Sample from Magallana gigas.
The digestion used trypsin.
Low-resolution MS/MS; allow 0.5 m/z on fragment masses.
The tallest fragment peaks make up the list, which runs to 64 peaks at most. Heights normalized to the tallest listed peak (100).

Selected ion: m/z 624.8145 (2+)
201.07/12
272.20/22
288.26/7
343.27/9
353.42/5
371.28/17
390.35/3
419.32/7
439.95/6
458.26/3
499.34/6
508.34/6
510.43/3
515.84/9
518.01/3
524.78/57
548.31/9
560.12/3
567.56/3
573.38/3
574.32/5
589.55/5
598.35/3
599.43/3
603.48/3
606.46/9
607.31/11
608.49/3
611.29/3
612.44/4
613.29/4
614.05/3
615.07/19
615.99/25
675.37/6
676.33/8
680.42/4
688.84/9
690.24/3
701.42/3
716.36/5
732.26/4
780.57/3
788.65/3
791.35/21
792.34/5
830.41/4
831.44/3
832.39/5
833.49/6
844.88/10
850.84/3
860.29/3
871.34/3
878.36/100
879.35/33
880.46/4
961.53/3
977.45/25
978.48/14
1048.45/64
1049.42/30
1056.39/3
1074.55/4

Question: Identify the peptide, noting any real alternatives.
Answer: TVAVSDQEMLR
Estimated confidence: 0.99

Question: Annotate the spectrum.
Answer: 201.07: b2, 272.20: b3, 288.26: y2, 343.27: a4, 371.28: b4, 419.32: y3, 458.26: b5, 515.84: y9-H2O++, 524.78: y9++, 548.31: y4, 573.38: b6, 574.32: y10++, 615.99: precursor-H2O++, 676.33: y5, 701.42: b7, 791.35: y6, 792.34: y6 M+1, 830.41: b8, 860.29: y7-H2O, 878.36: y7, 879.35: y7 M+1, 961.53: b9, 977.45: y8, 978.48: y8 M+1, 1048.45: y9, 1049.42: y9 M+1, 1056.39: b10-H2O, 1074.55: b10

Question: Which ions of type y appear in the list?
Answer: y2, y3, y4, y5, y6, y7, y8, y9 and y10.

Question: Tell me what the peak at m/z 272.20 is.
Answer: That peak, m/z 272.20, is b3: the first 3 residues (TVA), charge 1+.

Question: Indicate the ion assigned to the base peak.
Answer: The annotation at m/z 878.36 is y7, which stands for the last 7 residues (SDQEMLR), charge 1+.